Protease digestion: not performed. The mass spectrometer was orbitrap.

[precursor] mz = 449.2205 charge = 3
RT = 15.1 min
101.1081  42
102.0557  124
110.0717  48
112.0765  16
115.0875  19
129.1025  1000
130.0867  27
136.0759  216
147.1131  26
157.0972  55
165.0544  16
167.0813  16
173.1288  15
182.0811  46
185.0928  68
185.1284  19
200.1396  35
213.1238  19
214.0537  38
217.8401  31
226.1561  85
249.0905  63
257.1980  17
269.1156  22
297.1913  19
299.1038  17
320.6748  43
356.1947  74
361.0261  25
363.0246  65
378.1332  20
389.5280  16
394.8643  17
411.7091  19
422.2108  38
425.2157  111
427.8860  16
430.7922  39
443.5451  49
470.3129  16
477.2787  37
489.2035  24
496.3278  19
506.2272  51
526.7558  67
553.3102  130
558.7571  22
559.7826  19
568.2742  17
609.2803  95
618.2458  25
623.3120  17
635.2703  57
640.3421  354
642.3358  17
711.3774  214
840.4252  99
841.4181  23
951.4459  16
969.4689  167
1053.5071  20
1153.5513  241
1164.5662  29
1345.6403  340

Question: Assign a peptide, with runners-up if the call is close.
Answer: KTM[+15.9949]EEASKRSY
Est. probability: 99%
Alternatives: none found

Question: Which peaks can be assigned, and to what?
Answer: a_1 101.1081, immonium E 102.0557, immonium Y 136.0759, y_1 182.0811, b_2-NH3 213.1238, int. TM[+15.9949] 249.0905, y_2 269.1156, y_5++ 320.6748, y_6++ 356.1947, int. TM[+15.9949]E 378.1332, y_7-H2O++ 411.7091, y_3 425.2157, precursor-CH4SO+++ 427.8860, precursor-NH3+++ 443.5451, b_4-NH3 489.2035, b_4 506.2272, y_9-CH4SO++ 526.7558, y_4 553.3102, y_9++ 558.7571, y_10++ 609.2803, b_5-NH3 618.2458, y_5-NH3 623.3120, b_5 635.2703, y_5 640.3421, y_6 711.3774, y_7 840.4252, y_8-H2O 951.4459, y_8 969.4689, y_10-CH4SO 1153.5513, b_10 1164.5662, precursor 1345.6403

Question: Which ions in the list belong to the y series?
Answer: y1, y2, y3, y4, y5, y6, y7, y8, y9 and y10.

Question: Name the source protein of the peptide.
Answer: Glycylpeptide N-tetradecanoyltransferase 1 (NMT1, P30419), residues 107 to 117.

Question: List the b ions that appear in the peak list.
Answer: b4, b5 and b10.